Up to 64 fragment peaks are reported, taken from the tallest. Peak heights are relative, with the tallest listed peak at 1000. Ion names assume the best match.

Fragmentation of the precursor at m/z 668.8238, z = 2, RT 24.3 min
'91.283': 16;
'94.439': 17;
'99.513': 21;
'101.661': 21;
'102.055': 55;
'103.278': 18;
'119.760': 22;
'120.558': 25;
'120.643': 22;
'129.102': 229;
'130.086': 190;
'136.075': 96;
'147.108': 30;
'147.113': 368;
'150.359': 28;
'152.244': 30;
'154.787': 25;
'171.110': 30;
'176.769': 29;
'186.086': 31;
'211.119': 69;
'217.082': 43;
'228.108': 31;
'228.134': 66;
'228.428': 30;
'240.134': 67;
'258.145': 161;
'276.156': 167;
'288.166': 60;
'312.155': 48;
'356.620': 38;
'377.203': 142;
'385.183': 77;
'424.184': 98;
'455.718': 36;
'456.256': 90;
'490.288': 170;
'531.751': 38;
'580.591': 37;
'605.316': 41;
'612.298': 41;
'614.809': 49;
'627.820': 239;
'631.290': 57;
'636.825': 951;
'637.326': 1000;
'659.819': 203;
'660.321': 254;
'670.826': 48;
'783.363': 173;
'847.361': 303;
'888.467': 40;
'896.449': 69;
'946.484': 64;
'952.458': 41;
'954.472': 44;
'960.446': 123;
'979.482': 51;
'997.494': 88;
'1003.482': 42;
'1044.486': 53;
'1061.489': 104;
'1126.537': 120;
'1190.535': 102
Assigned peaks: y1+ +K (147.113); y3+ +ET (377.203); y4+ +L (490.288); y5+ +D (605.316); y8+ +AFE (952.458); b3+ +QQQ (385.183); b7+ (847.361); b8+ +L (960.446); b10+ +ET (1190.535); y1-H2O+ (129.102); y1-NH3+ (130.086); precursor-H2O++ (659.819); E immonium (102.055); precursor-H2O++ iso1 (660.321)
Proposed peptide: QQQAFEDLETK
Reliability: 55%
Competing matches: QQQAFEDLTEK [40%]
These differ by one swap of neighbours.

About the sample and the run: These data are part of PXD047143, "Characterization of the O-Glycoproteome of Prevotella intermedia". The sample material stems from Prevotella intermedia ATCC 25611 = DSM 20706. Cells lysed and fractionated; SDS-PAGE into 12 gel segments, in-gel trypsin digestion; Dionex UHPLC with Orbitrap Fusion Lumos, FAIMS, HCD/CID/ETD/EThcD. Sample details: strain: ATCC 25611. Protease used: trypsin. Run on Orbitrap Fusion Lumos.